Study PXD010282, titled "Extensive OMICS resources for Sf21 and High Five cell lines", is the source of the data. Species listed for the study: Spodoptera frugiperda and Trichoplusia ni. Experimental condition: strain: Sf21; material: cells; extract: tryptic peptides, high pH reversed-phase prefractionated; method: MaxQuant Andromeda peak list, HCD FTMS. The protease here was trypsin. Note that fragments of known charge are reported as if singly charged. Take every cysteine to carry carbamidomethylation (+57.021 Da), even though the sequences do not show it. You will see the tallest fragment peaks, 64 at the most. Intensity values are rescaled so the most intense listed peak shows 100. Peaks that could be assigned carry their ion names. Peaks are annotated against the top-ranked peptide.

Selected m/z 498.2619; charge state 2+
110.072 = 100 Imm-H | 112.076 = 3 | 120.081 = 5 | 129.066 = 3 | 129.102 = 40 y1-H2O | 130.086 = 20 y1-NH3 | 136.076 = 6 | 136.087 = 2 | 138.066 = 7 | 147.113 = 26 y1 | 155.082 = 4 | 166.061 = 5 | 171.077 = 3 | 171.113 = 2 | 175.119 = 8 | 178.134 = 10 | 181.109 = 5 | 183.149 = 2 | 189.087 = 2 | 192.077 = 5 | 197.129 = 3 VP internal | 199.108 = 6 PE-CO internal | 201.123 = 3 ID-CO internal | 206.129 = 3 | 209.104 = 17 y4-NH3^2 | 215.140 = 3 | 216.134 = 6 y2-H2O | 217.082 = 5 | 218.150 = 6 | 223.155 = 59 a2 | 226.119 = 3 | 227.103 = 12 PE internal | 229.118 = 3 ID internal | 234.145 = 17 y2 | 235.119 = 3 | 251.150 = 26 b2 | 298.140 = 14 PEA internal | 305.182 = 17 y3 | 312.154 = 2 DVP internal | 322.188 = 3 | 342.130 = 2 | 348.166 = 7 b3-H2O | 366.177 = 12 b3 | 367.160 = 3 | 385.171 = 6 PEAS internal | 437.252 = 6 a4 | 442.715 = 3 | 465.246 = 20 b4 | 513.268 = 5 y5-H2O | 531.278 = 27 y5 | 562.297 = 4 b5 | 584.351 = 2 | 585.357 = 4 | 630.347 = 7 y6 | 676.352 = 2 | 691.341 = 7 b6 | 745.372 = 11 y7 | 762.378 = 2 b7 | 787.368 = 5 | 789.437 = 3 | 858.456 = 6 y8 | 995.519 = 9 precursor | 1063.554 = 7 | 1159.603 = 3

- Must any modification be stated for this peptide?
  No, none to report.

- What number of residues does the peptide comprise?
  Peptide length = 9 residues.

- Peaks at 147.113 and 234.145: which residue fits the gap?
  Spacing 87.032 -> serine (S), residue mass 87.032.

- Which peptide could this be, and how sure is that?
  1. HIDVPEASK (confidence 0.99)

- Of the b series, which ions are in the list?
  b2, b3, b4, b5, b6 and b7.